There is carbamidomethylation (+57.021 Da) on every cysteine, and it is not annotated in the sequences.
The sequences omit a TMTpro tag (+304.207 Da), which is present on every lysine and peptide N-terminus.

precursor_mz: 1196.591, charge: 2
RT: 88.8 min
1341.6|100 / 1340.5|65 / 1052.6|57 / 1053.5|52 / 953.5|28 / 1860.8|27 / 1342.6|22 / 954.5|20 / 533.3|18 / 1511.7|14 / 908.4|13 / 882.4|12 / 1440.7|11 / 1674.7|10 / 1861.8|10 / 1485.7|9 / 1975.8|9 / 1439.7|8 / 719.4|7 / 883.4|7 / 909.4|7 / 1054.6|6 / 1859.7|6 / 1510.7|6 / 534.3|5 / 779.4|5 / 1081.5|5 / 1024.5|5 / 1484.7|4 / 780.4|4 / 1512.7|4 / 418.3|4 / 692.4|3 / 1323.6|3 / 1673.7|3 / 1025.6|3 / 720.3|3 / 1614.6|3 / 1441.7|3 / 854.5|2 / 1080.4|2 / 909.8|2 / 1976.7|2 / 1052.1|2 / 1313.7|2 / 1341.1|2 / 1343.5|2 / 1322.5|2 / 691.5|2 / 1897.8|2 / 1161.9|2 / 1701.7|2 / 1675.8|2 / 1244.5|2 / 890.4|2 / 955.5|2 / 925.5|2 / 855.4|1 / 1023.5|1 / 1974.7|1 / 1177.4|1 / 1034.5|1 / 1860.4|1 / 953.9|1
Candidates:
1) LDWYAVPYGDESPVTGYR (confidence 99%)
Modifications: only the fixed ones
Calculated monoisotopic mass: 2391.1708 Da
Backbone bonds with an ion: 10 of 17
Organism: Streptomyces formicae
Measured neutral mass: 2391.167 Da
Identified fragments:
y12: 1340.5
b6: 1052.6
b5: 953.5
b2: 533.3
y8: 908.4
b4: 882.4
y13: 1439.7
b3: 719.4
b4 M+1: 883.4
y8 M+1: 909.4
y16: 1859.7
y14: 1510.7
b2 M+1: 534.3
y7: 779.4
a6: 1024.5
b10: 1484.7
b1: 418.3
y6: 692.4
y12-NH3: 1323.6
y15: 1673.7
a4: 854.5
y10: 1080.4
b6-H2O: 1034.5

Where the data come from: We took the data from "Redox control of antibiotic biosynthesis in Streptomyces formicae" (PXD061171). The sample analysed here came from Streptomyces formicae. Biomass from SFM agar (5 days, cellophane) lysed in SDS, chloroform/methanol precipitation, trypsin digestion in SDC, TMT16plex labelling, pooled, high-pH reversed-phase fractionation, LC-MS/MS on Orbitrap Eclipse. Digested with trypsin. Instrument: Orbitrap Eclipse, CID. MS2 resolution: low (0.5 m/z tolerance).